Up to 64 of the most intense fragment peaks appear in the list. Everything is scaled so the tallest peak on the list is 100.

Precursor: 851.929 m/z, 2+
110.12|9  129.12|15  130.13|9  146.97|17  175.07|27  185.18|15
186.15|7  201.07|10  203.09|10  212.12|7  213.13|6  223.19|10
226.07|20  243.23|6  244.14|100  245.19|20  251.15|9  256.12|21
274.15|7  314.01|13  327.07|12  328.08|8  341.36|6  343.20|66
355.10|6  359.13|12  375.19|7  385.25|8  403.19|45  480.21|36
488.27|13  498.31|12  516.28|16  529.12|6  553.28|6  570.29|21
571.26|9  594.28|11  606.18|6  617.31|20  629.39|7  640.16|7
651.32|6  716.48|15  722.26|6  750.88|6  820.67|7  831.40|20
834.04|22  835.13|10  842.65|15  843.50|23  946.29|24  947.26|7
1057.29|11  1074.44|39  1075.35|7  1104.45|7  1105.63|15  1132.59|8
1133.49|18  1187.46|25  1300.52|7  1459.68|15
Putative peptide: TTAEIIQDDVHHPAR
Chance of being right: 99%
Close rivals: none in contention
Modifications: none
Elemental formula: C72H115N23O25
Share of listed intensity explained: 49%
Backbone bonds with an ion: 11 of 14
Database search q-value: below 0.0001
What each peak is: 343.20 = y3 | 480.21 = y4 | 617.31 = y5 | 716.48 = y6 | 831.40 = y7 | 946.29 = y8 | 1074.44 = y9 | 1187.46 = y10 | 594.28 = y10(2+) | 1300.52 = y11 | 651.32 = y11(2+) | 750.88 = y13(2+) | 203.09 = b2 | 274.15 = b3 | 403.19 = b4 | 516.28 = b5 | 629.39 = b6 | 185.18 = b2-H2O | 256.12 = b3-H2O | 385.25 = b4-H2O | 498.31 = b5-H2O | 375.19 = a4 | 488.27 = a5 | 175.07 = y1 or a2 | 110.12 = immonium H | 947.26 = y8+i | 1075.35 = y9+i

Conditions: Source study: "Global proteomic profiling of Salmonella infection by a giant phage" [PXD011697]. Source species: Salmonella phage SPN3US. Conditions of this sample: material: cells; medium: M9CA medium with glucose. Peptides were produced with trypsin as the protease. Note that the instrument was Orbitrap Fusion Lumos. Fragment tolerance: 0.5 m/z.